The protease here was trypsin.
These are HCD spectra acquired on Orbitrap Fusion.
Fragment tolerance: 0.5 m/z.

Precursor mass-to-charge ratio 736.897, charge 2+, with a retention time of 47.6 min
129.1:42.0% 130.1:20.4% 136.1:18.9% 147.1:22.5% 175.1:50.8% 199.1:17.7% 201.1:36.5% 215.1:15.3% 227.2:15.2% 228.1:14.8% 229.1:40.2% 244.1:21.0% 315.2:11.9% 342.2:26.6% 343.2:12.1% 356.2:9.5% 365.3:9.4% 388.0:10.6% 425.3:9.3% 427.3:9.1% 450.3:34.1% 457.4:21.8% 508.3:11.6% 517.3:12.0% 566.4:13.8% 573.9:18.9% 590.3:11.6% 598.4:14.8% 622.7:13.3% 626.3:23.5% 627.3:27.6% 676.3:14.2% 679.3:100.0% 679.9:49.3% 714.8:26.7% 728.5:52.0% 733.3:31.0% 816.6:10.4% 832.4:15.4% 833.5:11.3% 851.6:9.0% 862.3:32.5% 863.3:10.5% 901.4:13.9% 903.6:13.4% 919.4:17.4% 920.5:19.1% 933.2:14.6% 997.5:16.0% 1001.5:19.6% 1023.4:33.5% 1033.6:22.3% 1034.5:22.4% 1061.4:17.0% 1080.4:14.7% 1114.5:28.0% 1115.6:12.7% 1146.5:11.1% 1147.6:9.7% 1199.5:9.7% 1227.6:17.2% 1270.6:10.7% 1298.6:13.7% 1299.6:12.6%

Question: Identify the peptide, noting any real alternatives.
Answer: DILLREGPEGFAR
Conf.: high

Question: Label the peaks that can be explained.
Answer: y(12)++ at 679.3, y(1)+ at 175.1, b(2)+ at 229.1, a(2)+ at 201.1, y(4)+ at 450.3, b(9)+ at 1023.4, y(8)+ at 862.3, y(7)+ at 733.3, b(3)+ at 342.2, y(9)-NH3+ at 1001.5, b(11)+ at 1227.6, b(10)+ at 1080.4, y(6)+ at 676.3, y(10)++ at 566.4, b(12)+ at 1298.6, b(12)+ M+1 at 1299.6, y(8)+ M+1 at 863.3, a(4)+ at 427.3

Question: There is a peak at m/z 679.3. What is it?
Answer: The peak at m/z 679.3 belongs to y(12)++, i.e. the last 12 residues (ILLREGPEGFAR), charge 2+.

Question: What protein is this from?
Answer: Pyruvate carboxylase, mitochondrial (Pc, Q05920), residues 543 to 555; number of other genes with the same peptide: 1.

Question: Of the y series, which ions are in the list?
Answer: y1, y4, y6, y7, y8, y10 and y12.